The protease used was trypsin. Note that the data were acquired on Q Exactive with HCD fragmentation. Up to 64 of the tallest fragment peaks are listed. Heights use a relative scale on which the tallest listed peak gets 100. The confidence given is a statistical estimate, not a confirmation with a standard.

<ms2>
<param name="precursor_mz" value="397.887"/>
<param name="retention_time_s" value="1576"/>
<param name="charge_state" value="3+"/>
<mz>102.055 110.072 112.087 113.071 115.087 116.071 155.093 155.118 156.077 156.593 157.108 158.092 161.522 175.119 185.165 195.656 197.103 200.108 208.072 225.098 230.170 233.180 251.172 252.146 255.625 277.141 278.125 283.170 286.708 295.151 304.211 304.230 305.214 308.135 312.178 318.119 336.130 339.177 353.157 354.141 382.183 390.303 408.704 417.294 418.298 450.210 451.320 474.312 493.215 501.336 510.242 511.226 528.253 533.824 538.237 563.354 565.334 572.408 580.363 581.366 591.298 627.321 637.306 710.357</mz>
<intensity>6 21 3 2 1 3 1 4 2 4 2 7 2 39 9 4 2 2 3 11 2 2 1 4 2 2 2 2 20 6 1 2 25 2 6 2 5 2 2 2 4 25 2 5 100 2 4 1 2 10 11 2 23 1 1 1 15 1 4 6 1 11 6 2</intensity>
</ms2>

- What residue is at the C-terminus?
  That is arginine (R).

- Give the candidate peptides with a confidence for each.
  1) [+304.2071]-LM[+15.9949]VESHR: secure

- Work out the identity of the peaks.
  102.055 is immonium E, 110.072 is immonium H, 112.087 is immonium R-NH3, 156.593 is y2++, 157.108 is y1-H2O, 158.092 is y1-NH3, 175.119 is y1, 197.103 is int SH-CO, 200.108 is y3++, 225.098 is int SH, 255.625 is y4-H2O++, 295.151 is y2-NH3, 305.214 is intact tag, 312.178 is y2, 336.130 is int ESH-H2O, 354.141 is int ESH, 382.183 is y3-NH3, 390.303 is a1, 418.298 is b1, 501.336 is b2-CH4SO, 510.242 is y4-H2O, 511.226 is y4-NH3, 528.253 is y4, 565.334 is b2, 627.321 is y5, 710.357 is y6-CH4SO